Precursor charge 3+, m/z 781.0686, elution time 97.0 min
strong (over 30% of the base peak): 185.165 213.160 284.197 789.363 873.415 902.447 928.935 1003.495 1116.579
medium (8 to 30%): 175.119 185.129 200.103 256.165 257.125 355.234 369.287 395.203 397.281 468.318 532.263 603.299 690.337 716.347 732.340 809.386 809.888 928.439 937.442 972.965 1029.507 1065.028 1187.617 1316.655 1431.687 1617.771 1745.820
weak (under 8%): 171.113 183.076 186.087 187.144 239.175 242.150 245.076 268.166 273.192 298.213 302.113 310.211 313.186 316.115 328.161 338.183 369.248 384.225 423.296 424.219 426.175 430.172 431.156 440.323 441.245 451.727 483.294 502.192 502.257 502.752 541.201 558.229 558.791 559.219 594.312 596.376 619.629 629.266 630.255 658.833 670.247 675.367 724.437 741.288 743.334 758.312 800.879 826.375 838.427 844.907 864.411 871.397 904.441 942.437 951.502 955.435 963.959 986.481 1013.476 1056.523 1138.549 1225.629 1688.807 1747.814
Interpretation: LVALAQGAWDEALTLGEAHGYR
Certainty: 99%
Formula: C105H161N29O32
Mass error: -1.0 ppm
Bond coverage: 20 of 21
Protein match: Vitamin B12-dependent ribonucleotide reductase (Pden_1384, A1B1U1)
Location: 642-663
Organism: Paracoccus denitrificans
Neutral mass: 2340.184 Da
Peak assignments:
171.11 int VA
175.12 y1
185.13 int AL
185.17 a2
186.09 int QG
200.10 int AQ
213.16 b2
245.08 int DE
256.17 int ALA
257.13 int AQG
284.20 b3
302.11 int WD
313.19 int LAQ
316.12 int DEA
328.16 int AQGA
338.18 y2
355.23 int VALA
369.29 a4
384.23 int ALAQ
395.20 y3
397.28 b4
430.17 int GAWD
431.16 int WDE
440.32 a5
451.73 y8++
468.32 b5
502.19 int AWDE
532.26 y4
558.79 y10++
594.31 y11++
596.38 b6
603.30 y5
658.83 y12++
716.35 y13++
724.44 b8
732.34 y6
789.36 y7
800.88 y14-NH3++
809.39 y14++
809.89 y14++ isotope
844.91 y15++
864.41 y16-H2O++
873.42 y16++
902.45 y8
928.44 y17-H2O++
928.94 y17-NH3++
937.44 y17++
963.96 y18-H2O++
972.97 y18++
1003.50 y9
1029.51 y19++
1065.03 y20++
1116.58 y10
1187.62 y11
1225.63 b12
1316.66 y12
1431.69 y13
1617.77 y14
1688.81 y15
1745.82 y16

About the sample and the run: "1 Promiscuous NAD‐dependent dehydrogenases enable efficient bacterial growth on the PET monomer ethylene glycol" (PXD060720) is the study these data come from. The material is from Paracoccus denitrificans SD1. Digestion enzyme: trypsin. Spectra were recorded on Orbitrap Exploris 480 using HCD fragmentation.